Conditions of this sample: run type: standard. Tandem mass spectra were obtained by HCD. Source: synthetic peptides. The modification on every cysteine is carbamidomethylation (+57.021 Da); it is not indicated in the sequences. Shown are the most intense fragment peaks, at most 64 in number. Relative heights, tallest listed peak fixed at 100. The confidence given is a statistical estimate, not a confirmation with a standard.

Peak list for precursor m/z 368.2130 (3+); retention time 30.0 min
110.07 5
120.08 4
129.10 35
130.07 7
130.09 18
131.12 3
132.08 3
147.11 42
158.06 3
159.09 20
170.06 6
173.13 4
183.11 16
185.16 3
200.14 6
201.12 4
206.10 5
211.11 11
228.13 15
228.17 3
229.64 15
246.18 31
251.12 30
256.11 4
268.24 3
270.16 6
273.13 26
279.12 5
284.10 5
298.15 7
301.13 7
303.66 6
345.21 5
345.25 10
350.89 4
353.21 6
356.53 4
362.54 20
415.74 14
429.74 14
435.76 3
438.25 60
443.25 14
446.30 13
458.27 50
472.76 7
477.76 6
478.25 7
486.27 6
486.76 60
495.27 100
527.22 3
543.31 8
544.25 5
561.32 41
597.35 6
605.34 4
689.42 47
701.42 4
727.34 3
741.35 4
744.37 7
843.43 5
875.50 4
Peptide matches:
#1 LNWKDTVVK | confident, 99%
Cleavages seen: 8 of 8
Observed mass: 1101.617 Da
Residues the ladder does not order: none
Ions assigned: 147.11 y1 | 246.18 y2 | 345.25 y3 | 173.13 y3++ | 446.30 y4 | 561.32 y5 | 689.42 y6 | 345.21 y6++ | 875.50 y7 | 438.25 y7++ | 495.27 y8++ | 228.13 b2 | 129.10 y1-H2O | 130.09 y1-NH3 | 228.17 y2-H2O | 543.31 y5-H2O | 429.74 y7-NH3++ | 486.27 y8-H2O++ | 486.76 y8-NH3++ | 211.11 b2-NH3 | 741.35 b6-NH3 | 200.14 a2 | 362.54 precursor-NH3+++ | 183.11 int(TV-H2O) | 201.12 int(TV) | 273.13 int(NW-CO) | 301.13 int(NW) | 544.25 int(NWKD) | 159.09 immonium W